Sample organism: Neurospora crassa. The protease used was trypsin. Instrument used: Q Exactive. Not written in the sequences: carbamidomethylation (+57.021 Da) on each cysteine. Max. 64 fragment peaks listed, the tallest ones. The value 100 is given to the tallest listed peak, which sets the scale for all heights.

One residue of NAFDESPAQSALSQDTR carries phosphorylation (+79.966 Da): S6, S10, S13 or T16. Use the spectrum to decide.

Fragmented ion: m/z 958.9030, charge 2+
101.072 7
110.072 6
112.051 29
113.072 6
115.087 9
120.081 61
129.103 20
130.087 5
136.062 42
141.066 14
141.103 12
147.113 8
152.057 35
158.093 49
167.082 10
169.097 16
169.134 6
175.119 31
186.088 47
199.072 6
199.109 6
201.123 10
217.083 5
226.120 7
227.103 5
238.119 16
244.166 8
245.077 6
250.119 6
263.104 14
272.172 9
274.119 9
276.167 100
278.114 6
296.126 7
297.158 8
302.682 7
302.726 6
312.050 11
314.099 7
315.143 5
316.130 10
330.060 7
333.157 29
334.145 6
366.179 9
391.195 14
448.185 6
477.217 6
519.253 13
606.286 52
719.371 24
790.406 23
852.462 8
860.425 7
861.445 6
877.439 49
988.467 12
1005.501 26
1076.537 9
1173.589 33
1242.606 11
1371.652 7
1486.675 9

The site is S6: NAFDES(ph)PAQSALSQDTR. Putting the modification on S6 matches y8 at 877.439, y9 at 1005.501 and y11 at 1173.589; putting it on S10 does not. The ion evidence from y5 at 606.286, y8 at 877.439 and y11 at 1173.589 matches a modified S6 and not a modification on S13. Ion(s) y2 at 276.167, y5 at 606.286 and y8 at 877.439: match for S6, no match for T16.

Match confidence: 99%
What each peak is: 101.072 immonium Q, 120.081 immonium F, 141.103 int(PA-CO), 158.093 a2, 169.097 int(PA), 175.119 y1, 186.088 b2, 199.072 int(DT-H2O), 201.123 int(LS), 217.083 int(DT), 245.077 int(DE), 263.104 int(FD), 276.167 y2, 297.158 int(PAQ), 315.143 b3-H2O, 316.130 b3-NH3, 333.157 b3, 391.195 y3, 448.185 b4, 519.253 y4, 606.286 y5, 719.371 y6, 790.406 y7, 877.439 y8, 988.467 y9-NH3, 1005.501 y9, 1076.537 y10, 1173.589 y11, 1242.606 y12-H3PO4, 1371.652 y13-H3PO4, 1486.675 y14-H3PO4